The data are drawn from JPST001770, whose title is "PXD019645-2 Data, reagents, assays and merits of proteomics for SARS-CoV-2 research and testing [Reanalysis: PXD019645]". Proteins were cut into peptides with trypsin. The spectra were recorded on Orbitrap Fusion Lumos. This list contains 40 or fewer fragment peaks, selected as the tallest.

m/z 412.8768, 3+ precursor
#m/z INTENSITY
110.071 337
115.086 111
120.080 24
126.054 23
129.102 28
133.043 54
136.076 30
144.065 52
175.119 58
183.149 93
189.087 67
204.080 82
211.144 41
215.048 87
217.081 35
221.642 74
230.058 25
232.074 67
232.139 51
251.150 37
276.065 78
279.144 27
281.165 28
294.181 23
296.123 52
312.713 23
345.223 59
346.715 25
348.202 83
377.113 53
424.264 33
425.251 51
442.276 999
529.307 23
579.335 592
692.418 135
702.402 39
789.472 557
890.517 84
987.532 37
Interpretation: AC(cam)DTPLHPLGR 0.99
Modified residues: carbamidomethylation on C2
Elemental formula: C52H85N17O16S
Calculated mass: 1235.6081 Da
Mass error: +0.4 ppm
Cleavages seen: 9 of 10
Ion assignments: 175.119 (y1); 232.139 (y2); 345.223 (y3); 442.276 (y4); 221.642 (y4^2); 579.335 (y5); 692.418 (y6); 346.715 (y6^2); 789.472 (y7); 890.517 (y8); 232.074 (b2); 424.264 (y4-H2O); 425.251 (y4-NH3); 987.532 (y9-H2O); 204.080 (a2); 183.149 (int. PL-CO); 189.087 (int. DT-CO); 211.144 (int. PL); 217.081 (int. DT); 251.150 (int. LH); 276.065 (int. C(cam)D); 348.202 (int. PLH); 377.113 (int. C(cam)DT); 110.071 (imm. H); 133.043 (imm. C(cam))